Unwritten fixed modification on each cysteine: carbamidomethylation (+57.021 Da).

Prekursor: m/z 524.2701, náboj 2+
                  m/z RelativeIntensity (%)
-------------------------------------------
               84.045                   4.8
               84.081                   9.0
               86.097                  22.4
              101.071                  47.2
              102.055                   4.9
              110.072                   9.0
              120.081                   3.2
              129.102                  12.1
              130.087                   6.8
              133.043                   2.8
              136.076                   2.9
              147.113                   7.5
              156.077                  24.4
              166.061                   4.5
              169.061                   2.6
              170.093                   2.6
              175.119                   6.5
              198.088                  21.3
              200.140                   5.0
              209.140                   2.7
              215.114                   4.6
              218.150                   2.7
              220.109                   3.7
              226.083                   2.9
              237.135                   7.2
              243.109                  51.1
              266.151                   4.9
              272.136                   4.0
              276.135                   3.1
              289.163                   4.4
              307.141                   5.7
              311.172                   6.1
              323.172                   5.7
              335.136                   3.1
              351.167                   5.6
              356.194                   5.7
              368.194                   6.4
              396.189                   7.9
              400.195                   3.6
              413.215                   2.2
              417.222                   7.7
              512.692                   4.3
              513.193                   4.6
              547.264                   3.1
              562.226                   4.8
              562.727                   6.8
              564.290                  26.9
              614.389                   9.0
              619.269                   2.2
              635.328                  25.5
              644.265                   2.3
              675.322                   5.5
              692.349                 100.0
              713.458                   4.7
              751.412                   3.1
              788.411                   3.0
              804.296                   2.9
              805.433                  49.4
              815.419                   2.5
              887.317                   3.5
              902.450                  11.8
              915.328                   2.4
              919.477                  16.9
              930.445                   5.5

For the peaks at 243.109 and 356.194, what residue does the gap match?
For a gap of 113.085, the match is leucine or isoleucine (L/I), with residue mass 113.084.

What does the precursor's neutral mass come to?
The calculation (m/z − 1.00728) × 2 returns 1046.526 Da.

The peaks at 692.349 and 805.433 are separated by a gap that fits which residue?
The gap is 113.084, which matches leucine or isoleucine (L/I), residue mass 113.084.

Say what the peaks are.
ion	m/z
y1	147.113
y5(2+)	289.163
y6	692.349
y7	805.433
y8	919.477
b2	243.109
b3	356.194
y1-H2O	129.102
y1-NH3	130.087
y6-NH3	675.322
y7-NH3	788.411
y8-NH3	902.450
b2-NH3	226.083
a1	101.071
a2	215.114
imm(Q-NH3)	84.045
imm(K-NH3)	84.081
imm(L/I)	86.097

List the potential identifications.
QNLN[Deamidated]LTTDK (high, 99%)

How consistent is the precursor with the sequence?
The calculated m/z comes out at 524.2695, for an error of +1.2 ppm.

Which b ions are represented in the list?
b2 and b3.

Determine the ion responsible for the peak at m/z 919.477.
m/z 919.477 is labelled y8, which refers to the last 8 residues (NLNLTTDK), charge 1+.

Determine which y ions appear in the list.
y1, y5, y6, y7 and y8.